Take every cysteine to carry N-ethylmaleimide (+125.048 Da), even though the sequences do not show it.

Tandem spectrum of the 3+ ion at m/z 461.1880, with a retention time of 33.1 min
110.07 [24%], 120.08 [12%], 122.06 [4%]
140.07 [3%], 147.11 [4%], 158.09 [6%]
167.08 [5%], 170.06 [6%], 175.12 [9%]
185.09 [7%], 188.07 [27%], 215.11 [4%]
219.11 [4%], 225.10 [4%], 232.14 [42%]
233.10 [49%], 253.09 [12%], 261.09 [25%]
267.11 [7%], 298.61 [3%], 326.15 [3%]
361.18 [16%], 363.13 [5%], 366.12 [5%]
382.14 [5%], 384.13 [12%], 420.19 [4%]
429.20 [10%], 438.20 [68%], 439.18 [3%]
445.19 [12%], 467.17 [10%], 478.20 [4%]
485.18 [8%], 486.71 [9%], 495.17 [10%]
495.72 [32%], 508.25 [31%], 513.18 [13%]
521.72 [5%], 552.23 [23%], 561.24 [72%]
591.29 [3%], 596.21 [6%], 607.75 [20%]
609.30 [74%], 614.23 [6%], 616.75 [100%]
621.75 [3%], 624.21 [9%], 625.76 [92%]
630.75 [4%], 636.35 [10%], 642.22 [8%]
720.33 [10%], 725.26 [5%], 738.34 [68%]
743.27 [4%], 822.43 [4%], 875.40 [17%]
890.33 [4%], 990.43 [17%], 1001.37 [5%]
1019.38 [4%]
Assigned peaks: 175.12 (y1), 232.14 (y2), 361.18 (y3), 508.25 (y4), 609.30 (y5), 738.34 (y6), 875.40 (y7), 438.20 (y7²⁺), 990.43 (y8), 495.72 (y8²⁺), 561.24 (y9²⁺), 625.76 (y10²⁺), 261.09 (b2), 158.09 (y1-NH3), 215.11 (y2-NH3), 591.29 (y5-H2O), 720.33 (y6-H2O), 429.20 (y7-H2O²⁺), 486.71 (y8-H2O²⁺), 552.23 (y9-H2O²⁺), 616.75 (y10-H2O²⁺), 233.10 (a2), 225.10 (internal DH-CO), 253.09 (internal DH), 267.11 (internal HE), 382.14 (internal DHE), 384.13 (internal MDH), 513.18 (internal EMDH), 110.07 (immonium H), 120.08 (immonium F)
Leading candidate: MEMDHETFEGR
Certainty: 0.99
Theoretical neutral mass: 1380.5438 Da | Error: -1.2 ppm | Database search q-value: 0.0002 | Neutral mass: 1380.542 Da | Order not shown by the fragments: none

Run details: Species in the dataset: Yarrowia lipolytica and Rhodotorula toruloides. Sample details: strain: IFO0880; material: cells; method: label-free data-dependent acquisition, Orbitrap Fusion Lumos. The sample was digested using trypsin. The peptide ions were fragmented by HCD.